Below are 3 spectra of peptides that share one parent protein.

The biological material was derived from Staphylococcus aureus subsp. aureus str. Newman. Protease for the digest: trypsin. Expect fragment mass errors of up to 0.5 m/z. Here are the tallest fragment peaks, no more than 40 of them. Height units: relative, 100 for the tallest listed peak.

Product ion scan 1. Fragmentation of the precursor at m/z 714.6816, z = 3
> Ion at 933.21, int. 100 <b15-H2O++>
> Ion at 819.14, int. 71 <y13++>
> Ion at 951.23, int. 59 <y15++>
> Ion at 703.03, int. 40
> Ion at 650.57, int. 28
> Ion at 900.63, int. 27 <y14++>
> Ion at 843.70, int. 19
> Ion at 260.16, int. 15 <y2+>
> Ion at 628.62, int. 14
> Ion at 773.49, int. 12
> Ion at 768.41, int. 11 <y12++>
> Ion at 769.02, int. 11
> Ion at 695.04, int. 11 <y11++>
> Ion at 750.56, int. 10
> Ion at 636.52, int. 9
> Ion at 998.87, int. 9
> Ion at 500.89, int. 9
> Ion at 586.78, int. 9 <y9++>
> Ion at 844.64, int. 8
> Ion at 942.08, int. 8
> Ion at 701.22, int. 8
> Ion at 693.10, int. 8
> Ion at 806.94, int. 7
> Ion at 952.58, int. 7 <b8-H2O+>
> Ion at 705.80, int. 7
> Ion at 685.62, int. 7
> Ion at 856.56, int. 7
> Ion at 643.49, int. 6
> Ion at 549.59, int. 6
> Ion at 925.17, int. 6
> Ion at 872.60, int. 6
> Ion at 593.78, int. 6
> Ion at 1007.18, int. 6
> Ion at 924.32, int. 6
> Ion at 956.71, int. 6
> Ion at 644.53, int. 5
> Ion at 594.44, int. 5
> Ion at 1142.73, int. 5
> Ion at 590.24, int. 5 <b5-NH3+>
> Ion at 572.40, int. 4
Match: QITYTFTDYVDKYEDIK 99%

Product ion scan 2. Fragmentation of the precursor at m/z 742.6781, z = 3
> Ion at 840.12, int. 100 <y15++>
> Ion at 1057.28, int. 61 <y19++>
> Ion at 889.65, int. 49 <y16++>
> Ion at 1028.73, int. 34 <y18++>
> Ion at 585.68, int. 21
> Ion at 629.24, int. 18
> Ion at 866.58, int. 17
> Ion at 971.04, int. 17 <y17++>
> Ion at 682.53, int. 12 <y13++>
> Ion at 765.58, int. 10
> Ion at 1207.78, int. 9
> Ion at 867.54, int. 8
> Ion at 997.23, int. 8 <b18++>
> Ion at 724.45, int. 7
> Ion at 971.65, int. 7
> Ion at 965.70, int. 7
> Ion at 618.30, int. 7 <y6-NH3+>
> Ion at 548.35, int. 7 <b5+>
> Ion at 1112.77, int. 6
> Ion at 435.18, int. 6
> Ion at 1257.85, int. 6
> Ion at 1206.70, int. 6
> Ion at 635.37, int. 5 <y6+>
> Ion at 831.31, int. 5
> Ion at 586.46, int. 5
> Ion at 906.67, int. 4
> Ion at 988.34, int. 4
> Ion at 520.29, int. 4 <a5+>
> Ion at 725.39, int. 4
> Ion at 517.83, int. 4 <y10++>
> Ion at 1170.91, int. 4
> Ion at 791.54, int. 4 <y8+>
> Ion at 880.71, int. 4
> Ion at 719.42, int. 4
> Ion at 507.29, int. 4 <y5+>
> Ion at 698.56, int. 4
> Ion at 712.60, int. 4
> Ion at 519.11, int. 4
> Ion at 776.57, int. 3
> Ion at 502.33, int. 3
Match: IGDYVWEDVDKDGVQGTDSK 99%

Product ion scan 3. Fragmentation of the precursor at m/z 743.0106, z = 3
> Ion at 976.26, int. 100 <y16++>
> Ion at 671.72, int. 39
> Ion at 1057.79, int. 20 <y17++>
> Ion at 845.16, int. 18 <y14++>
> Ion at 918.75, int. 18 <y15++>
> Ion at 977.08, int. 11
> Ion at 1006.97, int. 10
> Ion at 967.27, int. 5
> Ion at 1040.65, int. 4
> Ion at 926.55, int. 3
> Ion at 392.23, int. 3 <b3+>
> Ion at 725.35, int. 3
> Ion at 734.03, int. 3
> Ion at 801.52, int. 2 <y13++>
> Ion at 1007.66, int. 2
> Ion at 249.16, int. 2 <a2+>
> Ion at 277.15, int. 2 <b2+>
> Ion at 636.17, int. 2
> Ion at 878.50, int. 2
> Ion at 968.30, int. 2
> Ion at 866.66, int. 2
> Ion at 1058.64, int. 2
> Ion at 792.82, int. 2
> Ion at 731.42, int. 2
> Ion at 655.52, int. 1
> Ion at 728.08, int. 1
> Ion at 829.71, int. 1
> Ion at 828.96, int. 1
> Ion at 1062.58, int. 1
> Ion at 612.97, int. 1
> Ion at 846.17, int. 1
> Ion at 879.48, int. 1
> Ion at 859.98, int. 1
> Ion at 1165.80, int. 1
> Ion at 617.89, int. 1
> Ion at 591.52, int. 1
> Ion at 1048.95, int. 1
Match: IYDFSQYEDVTSQFDNKK 99%

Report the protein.
Serine-aspartate repeat-containing protein E (sdrE, O86489).

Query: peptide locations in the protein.
QITYTFTDYVDKYEDIK (368-384), IYDFSQYEDVTSQFDNKK (511-528), IGDYVWEDVDKDGVQGTDSK (610-629).

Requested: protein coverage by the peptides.
That is 55 of 1166 residues, so 5%.